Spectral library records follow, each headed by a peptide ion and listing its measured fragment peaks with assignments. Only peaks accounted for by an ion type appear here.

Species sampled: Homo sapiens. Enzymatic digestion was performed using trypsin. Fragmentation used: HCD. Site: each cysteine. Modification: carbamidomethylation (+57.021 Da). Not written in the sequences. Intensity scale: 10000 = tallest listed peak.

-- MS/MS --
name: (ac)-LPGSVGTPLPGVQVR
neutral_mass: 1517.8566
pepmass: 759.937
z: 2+
m/z | Intensität | Zuordnung
---: | ---: | ---:
127.086 | 163 | int(PG-28)
155.081 | 834 | int(PG)
175.119 | 477 | y1
224.103 | 1250 | int(PGS-18)
242.113 | 2063 | int(PGS)
274.187 | 143 | y2
310.176 | 307 | b3
341.181 | 1199 | int(PGSV)
369.214 | 119 | a4
379.197 | 480 | b4-18
382.208 | 135 | int(PGVQ)
397.207 | 223 | b4
398.204 | 821 | int(PGSVG)
402.245 | 535 | y3
474.783 | 153 | y9-18^2
478.265 | 375 | b5-18
499.250 | 1506 | int(PGSVGT)
503.297 | 430 | y10-18^2
558.335 | 166 | y5
596.340 | 146 | y12-18^2
624.854 | 140 | y13-18^2
638.359 | 264 | y6-17
655.388 | 4148 | y6
673.382 | 3948 | y14-18^2
682.388 | 3777 | y14^2
768.475 | 374 | y7
846.464 | 142 | b9-18
865.524 | 10000 | y8
966.572 | 1381 | y9
1005.583 | 981 | y10-18
1023.594 | 5132 | y10
1104.648 | 151 | y11-18
1122.669 | 726 | y11
1209.698 | 214 | y12
1266.719 | 305 | y13
How sure: confident, 99%

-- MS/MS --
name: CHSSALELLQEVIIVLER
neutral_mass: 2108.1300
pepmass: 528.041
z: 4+
m/z | Intensität | Zuordnung
---: | ---: | ---:
101.071 | 1801 | immonium Q
102.055 | 2301 | immonium E
175.120 | 4100 | y1
298.097 | 2159 | b2
304.161 | 2448 | y2
417.246 | 5678 | y3
516.313 | 10000 | y4
525.185 | 2326 | b5-18
543.201 | 4037 | b5
629.398 | 7795 | y5
634.798 | 1990 | b11^2
635.303 | 2396 | b11^2 M+1
656.277 | 2627 | b6
742.483 | 6107 | y6
785.327 | 6010 | b7
898.394 | 4451 | b8
970.587 | 2270 | y8
How sure: confident, 99%

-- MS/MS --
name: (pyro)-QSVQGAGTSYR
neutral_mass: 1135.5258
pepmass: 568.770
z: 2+
m/z | Intensität | Zuordnung
---: | ---: | ---:
136.076 | 123 | immonium Y
158.093 | 304 | y1-17
175.119 | 934 | y1
181.061 | 101 | b2-18
186.087 | 379 | int(QG)
199.071 | 114 | b2
228.135 | 1054 | int(VQ)
257.124 | 108 | int(QGA)
270.146 | 820 | a3
280.130 | 1295 | b3-18
283.141 | 134 | y5-18^2
298.140 | 1154 | b3
315.166 | 1196 | int(SVQ)
321.156 | 274 | y2-17
338.183 | 539 | y2
398.204 | 137 | a4
408.187 | 322 | b4-18
411.199 | 2197 | y8-18^2
425.215 | 1566 | y3
426.198 | 1019 | b4
465.209 | 284 | b5-18
466.195 | 351 | b5-17
483.221 | 3015 | b5
526.262 | 900 | y4
554.259 | 143 | b6
565.273 | 397 | y5-18
583.284 | 6226 | y5
654.322 | 1969 | y6
693.329 | 597 | y7-18
711.342 | 10000 | y7
821.397 | 132 | y8-18
822.376 | 1774 | y8-17
839.402 | 1453 | y8
How sure: confident, 99%

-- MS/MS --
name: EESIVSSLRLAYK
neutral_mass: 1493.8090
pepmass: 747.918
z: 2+
m/z | Intensität | Zuordnung
---: | ---: | ---:
129.103 | 799 | y1-18
130.087 | 646 | y1-17
136.077 | 743 | immonium Y
147.114 | 1267 | y1
173.130 | 1053 | int(SI-28)
201.125 | 771 | int(SI)
231.099 | 1746 | a2
241.083 | 1138 | b2-18
259.094 | 1956 | b2
310.178 | 2473 | y2
328.116 | 3624 | b3-18
346.127 | 2681 | b3
381.215 | 254 | y3
431.215 | 810 | a4
441.201 | 2994 | b4-18
459.215 | 1147 | b4
494.300 | 665 | y4
518.815 | 833 | y9^2
540.268 | 482 | b5-18
575.356 | 544 | y10^2
618.874 | 2151 | y11^2
650.404 | 671 | y5
683.396 | 629 | y12^2
683.895 | 679 | y12^2 M+1
738.912 | 3562 | parent-18^2
739.413 | 3849 | parent-18^2 M+1
763.489 | 565 | y6
850.521 | 1848 | y7
919.546 | 534 | y8-18
920.528 | 699 | y8-17
937.553 | 10000 | y8
1001.536 | 556 | b9
1018.604 | 490 | y9-18
1036.622 | 7967 | y9
1149.716 | 1215 | y10
1157.659 | 200 | a11
1167.645 | 487 | b11-18
1185.657 | 1619 | b11
1236.737 | 1877 | y11
1237.742 | 1880 | y11 M+1
1330.708 | 243 | b12-18
1348.722 | 1296 | b12
How sure: confident, 99%